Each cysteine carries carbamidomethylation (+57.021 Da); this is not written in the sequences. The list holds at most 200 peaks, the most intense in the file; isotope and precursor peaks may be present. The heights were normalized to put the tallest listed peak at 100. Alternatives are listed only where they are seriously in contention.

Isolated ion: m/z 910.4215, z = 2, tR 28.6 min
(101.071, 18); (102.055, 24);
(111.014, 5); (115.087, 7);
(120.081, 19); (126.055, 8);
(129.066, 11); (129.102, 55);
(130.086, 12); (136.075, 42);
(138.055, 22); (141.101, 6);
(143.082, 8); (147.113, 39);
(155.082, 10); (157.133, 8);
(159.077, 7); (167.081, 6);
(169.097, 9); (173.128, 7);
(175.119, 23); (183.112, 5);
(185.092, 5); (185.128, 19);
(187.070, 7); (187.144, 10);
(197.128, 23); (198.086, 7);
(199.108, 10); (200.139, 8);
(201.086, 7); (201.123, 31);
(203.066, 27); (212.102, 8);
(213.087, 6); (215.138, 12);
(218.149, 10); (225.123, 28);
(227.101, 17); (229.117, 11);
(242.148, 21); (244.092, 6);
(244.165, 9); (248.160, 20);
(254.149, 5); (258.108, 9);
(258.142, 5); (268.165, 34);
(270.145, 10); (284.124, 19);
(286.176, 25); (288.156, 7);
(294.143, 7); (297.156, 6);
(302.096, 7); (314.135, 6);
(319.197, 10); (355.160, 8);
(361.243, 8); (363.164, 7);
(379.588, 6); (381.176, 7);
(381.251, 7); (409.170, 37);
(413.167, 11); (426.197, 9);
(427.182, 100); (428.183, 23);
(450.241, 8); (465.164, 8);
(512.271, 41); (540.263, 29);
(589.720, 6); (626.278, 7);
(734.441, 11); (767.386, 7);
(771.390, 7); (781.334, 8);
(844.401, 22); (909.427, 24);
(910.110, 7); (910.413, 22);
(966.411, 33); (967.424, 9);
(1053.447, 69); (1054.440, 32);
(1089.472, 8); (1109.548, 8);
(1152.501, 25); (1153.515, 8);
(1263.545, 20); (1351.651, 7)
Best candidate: [Gln->pyro-Glu]-QISDIQVSGQSEDMTAK [0.99]
Molecular formula: C74H122N20O31S
Precursor mass error: -1.2 ppm
Share of listed intensity explained: 47%
Species: Homo sapiens
Observed mass: 1818.828 Da
Stretches of unproven order: Q1-I2, S3-D4, G9-Q10, S11-D13
Interpreted peaks:
| m/z | ion |
|---|---|
| 101.071 | Q immonium |
| 102.055 | E immonium |
| 129.102 | y1-H2O |
| 130.086 | y1-NH3 |
| 147.113 | y1 |
| 197.128 | a2 |
| 200.139 | y2-H2O |
| 201.123 | y2-NH3 |
| 218.149 | y2 |
| 225.123 | b2 |
| 294.143 | b3-H2O |
| 319.197 | y3 |
| 409.170 | b4-H2O |
| 427.182 | b4 |
| 428.183 | b4 M+1 |
| 450.241 | y4 |
| 512.271 | a5 |
| 540.263 | b5 |
| 767.386 | b7 |
| 781.334 | y7 |
| 910.413 | parent²⁺ |
| 966.411 | y9 |
| 1053.447 | y10 |
| 1152.501 | y11 |
| 1263.545 | y12-NH3 |

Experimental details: Sample source (organism): Homo sapiens. Experimental condition: run type: fraction series; material: post-mortem brain tissue; clinical group: dementia; fraction: ERLIC fraction 18. Tandem mass spectra were obtained by HCD.